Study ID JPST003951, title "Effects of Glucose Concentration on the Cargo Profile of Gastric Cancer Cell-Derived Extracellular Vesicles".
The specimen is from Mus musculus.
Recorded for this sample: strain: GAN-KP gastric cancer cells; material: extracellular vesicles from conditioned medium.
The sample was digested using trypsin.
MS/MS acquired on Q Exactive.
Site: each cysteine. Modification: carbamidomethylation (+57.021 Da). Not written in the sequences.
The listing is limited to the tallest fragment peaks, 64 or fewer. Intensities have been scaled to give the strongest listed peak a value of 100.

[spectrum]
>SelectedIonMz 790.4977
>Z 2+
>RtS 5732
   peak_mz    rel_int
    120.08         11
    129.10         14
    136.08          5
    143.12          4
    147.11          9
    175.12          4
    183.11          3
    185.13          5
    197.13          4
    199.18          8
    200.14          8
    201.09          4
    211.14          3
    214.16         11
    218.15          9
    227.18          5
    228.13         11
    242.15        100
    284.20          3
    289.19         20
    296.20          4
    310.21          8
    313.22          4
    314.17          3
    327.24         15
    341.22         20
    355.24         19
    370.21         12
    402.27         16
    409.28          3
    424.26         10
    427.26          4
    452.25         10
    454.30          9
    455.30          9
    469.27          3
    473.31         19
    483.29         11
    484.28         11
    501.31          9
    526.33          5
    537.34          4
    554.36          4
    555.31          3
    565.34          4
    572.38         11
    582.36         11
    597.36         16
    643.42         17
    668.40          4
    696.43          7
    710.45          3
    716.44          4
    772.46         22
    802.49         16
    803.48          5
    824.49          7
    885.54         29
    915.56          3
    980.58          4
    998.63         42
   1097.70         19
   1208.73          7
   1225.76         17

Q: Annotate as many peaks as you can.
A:
242.15,b3
998.63,y10
885.54,y9
772.46,y8
289.19,y3
341.22,int(IQV)
1097.70,y11
473.31,y5
355.24,b4
643.42,y7
1225.76,y12
402.27,y4
327.24,a4
129.10,y1-H2O
572.38,y6
214.16,a3
228.13,int(QV)
483.29,b5
582.36,b6
454.30,int(IIQV)
218.15,y2
455.30,a5
147.11,y1
199.18,int(II-CO)
200.14,y2-H2O
1208.73,y12-NH3
185.13,int(AI)
227.18,int(II)
201.09,int(EA)
427.26,int(LLEA)
565.34,b6-NH3
554.36,a6
284.20,int(GII)
314.17,int(LEA)

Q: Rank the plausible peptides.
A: AGIIQVLLEAVAIAAK (prob. 99%)

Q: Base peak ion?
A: m/z 242.15 is assigned as b3, that is, the first 3 residues (AGI), charge 1+.

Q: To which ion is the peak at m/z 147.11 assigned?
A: Ion: y1. m/z: 147.11. Corresponds to the last residue (K), charge 1+.